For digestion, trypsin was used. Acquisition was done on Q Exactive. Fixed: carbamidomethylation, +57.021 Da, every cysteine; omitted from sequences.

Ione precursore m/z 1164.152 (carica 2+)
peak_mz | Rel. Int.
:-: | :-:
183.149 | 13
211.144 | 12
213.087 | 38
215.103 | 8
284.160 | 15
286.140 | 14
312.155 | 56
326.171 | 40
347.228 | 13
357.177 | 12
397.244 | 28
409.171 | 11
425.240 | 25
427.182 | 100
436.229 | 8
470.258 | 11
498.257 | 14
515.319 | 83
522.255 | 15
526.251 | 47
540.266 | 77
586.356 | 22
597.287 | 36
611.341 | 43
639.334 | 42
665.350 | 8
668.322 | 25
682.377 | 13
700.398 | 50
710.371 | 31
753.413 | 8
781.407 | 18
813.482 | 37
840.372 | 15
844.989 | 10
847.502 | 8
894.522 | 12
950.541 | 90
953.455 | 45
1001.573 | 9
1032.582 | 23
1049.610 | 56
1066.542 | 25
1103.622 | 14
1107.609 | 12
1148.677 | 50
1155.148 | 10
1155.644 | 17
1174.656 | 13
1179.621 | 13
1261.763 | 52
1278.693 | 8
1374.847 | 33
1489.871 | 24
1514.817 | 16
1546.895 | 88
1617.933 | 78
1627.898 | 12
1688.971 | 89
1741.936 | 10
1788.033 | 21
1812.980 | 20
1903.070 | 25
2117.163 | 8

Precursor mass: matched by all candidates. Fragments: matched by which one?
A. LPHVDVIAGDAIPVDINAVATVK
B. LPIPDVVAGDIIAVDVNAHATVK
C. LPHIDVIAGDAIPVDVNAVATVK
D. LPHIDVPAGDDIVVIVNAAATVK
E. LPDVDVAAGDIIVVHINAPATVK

E (LPDVDVAAGDIIVVHINAPATVK).

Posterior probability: 0.99
What each peak is:
183.149 → a2
211.144 → b2
213.087 → int. PD
215.103 → int. DV
286.140 → int. DVA
312.155 → int. PDV
326.171 → b3
347.228 → y3
357.177 → int. DVAA
397.244 → a4
425.240 → b4
427.182 → int. PDVD
436.229 → int. HINA
515.319 → y5
522.255 → b5-H2O
526.251 → int. PDVDV
540.266 → b5
586.356 → y6
597.287 → int. PDVDVA
611.341 → a6
639.334 → b6
682.377 → a7
700.398 → y7
710.371 → b7
753.413 → a8
781.407 → b8
813.482 → y8
844.989 → y17^2
894.522 → y18^2
950.541 → y9
953.455 → b10
1001.573 → y20^2
1032.582 → y10-NH3
1049.610 → y10
1066.542 → b11
1107.609 → y22^2
1148.677 → y11
1155.148 → precursor-H2O^2
1155.644 → precursor-NH3^2
1179.621 → b12
1261.763 → y12
1278.693 → b13
1374.847 → y13
1489.871 → y14
1514.817 → b15
1546.895 → y15
1617.933 → y16
1627.898 → b16
1688.971 → y17
1741.936 → b17
1788.033 → y18
1812.980 → b18
1903.070 → y19
2117.163 → y21